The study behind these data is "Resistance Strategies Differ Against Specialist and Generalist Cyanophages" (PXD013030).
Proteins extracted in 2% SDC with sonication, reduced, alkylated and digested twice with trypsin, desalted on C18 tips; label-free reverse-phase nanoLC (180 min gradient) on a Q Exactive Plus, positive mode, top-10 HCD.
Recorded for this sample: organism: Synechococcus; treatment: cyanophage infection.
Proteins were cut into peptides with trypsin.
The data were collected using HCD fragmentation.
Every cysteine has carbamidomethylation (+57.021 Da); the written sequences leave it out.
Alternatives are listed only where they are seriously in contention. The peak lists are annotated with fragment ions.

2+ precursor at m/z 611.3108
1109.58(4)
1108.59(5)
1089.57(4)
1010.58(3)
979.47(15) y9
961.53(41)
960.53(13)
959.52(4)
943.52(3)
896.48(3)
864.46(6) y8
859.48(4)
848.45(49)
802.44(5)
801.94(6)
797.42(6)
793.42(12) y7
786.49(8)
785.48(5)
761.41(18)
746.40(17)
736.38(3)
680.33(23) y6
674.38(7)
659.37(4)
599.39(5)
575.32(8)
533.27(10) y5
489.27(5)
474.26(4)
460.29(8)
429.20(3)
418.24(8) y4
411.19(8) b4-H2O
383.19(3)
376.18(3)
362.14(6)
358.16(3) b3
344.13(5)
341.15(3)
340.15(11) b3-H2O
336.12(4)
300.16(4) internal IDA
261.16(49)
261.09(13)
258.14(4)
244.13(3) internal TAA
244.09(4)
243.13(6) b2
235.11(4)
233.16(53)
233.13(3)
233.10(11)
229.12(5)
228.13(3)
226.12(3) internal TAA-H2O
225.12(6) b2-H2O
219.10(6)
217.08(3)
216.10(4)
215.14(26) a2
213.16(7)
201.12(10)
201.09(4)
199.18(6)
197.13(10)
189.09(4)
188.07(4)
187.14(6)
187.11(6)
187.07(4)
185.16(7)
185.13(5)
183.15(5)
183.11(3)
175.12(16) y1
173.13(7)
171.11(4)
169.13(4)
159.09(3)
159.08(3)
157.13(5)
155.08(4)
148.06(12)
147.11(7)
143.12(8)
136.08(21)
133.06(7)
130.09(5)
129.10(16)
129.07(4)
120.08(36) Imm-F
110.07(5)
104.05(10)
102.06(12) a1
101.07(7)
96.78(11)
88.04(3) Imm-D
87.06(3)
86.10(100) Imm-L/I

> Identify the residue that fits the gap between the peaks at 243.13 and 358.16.
They sit 115.03 apart, and that matches aspartate (D) (residue mass 115.03).

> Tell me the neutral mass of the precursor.
1220.607 Da, the result of (m/z minus 1.00728) times 2.

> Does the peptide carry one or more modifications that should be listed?
None.

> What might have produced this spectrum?
1) EIDALFDTAAR (very high)

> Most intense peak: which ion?
The peak at m/z 86.10 is assigned to Imm-L/I, which represents the immonium ion of leucine or isoleucine.

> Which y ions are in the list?
y1, y4, y5, y6, y7, y8 and y9.

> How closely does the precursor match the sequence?
Against the calculated m/z of 611.3091, the error is +2.7 ppm.

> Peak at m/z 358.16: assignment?
That's b3 at m/z 358.16, in other words the first 3 residues (EID), charge 1+.